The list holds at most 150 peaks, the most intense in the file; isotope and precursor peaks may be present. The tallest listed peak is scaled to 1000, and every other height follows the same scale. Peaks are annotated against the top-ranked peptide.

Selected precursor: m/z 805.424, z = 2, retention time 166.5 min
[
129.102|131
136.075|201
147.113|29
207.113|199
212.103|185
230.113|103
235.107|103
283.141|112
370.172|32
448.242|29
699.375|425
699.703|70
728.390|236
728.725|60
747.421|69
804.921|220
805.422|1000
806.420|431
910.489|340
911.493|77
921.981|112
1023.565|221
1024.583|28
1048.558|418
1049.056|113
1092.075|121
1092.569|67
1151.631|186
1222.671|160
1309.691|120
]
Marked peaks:
y1 147.113
y4 448.242
y7 747.421
y8 910.489
y9 1023.565
y10 1151.631
y11 1222.671
y12 1309.691
b3 230.113
y1-H2O 129.102
b3-H2O 212.103
b4-H2O 283.141
b5-H2O 370.172
p^2+ 805.422
imm. Y 136.075
y8 isotope 911.493
Sequence: GATASAQIYSLVETAK
ID confidence: 85%
Not ruled out: GATASAQLYSLVETAK (confidence 10%)
The I/L forms fit the peaks equally well.
Molecular formula: C70H116N18O25
Bonds covered: 9 of 15
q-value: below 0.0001
Observed mass: 1608.833 Da

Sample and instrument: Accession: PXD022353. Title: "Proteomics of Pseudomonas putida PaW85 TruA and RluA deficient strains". The sample comes from Pseudomonas putida KT2440. Cells grown in M9 glucose + casamino acids to mid-log (OD580 ~1.0); whole-cell proteome trypsin digested; label-free LC-MS/MS on Agilent 1200 nanoLC with LTQ Orbitrap XL; MaxQuant/Perseus quantification. Sample details: strain: PaW85 (KT2440 isogenic); material: whole cells; genotype: wild type; medium: M9 glucose + casamino acids; time: mid-log phase. Enzymatic digestion was performed using trypsin. Instrument = LTQ Orbitrap XL.